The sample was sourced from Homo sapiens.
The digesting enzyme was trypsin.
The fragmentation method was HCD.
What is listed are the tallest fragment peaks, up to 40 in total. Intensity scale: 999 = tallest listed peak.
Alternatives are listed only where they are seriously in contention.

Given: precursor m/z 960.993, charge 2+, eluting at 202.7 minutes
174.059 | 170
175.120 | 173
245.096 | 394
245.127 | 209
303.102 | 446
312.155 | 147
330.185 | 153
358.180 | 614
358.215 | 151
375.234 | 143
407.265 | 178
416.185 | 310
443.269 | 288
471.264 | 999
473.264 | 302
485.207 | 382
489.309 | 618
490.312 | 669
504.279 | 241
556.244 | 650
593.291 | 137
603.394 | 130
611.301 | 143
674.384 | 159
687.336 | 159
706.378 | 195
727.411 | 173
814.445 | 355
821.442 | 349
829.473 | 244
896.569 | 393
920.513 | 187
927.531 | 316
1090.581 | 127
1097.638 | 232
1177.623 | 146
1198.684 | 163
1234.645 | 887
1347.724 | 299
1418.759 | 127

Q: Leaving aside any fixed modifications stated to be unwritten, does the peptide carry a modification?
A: Yes, list acetylation on the N-terminus.

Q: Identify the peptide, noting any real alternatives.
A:
1) (ac)-MELSAIGEQVFAVESIR (prob. 99%)

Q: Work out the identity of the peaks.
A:
174.059,b1
175.120,y1
303.102,b2
358.215,y3-NH3
375.234,y3
416.185,b3
485.207,b4-H2O
504.279,y4
556.244,b5-H2O
674.384,y6
687.336,b6
821.442,y7
920.513,y8
1177.623,y10
1234.645,y11
1347.724,y12
1418.759,y13

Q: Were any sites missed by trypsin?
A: No, none.